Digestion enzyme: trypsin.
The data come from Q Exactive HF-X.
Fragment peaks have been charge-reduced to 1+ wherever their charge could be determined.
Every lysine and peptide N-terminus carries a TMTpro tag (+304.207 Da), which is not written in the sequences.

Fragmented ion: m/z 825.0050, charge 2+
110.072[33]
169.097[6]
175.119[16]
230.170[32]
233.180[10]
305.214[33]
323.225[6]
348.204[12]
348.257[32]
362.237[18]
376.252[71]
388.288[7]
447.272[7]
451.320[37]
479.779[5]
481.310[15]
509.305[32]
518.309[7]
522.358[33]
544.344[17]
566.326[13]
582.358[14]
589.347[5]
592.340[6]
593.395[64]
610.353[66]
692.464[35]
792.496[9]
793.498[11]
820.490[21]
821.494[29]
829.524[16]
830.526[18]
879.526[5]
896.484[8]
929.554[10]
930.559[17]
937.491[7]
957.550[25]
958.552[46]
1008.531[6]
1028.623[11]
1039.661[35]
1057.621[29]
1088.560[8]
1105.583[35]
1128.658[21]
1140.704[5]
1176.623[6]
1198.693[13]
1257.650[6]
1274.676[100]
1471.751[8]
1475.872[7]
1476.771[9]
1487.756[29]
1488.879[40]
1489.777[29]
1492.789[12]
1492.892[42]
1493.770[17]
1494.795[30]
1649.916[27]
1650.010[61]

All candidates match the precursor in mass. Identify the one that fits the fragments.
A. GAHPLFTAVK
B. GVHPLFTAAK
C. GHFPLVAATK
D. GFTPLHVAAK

Choice D (GFTPLHVAAK).

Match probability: 0.99
Identified fragments:
110.072 immonium H
305.214 intact tag
348.204 internal PLH
362.237 b_1+
447.272 internal PLHV
451.320 y_1+
481.310 a_2+
509.305 b_2+
518.309 internal PLHVA
522.358 y_2+
582.358 a_3+
589.347 internal PLHVAA
592.340 b_3-H2O+
593.395 y_3+
610.353 b_3+
692.464 y_4+
792.496 a_5+
820.490 b_5+
829.524 y_5+
929.554 a_6+
957.550 b_6+
1039.661 y_7+
1140.704 y_8+
1198.693 b_9+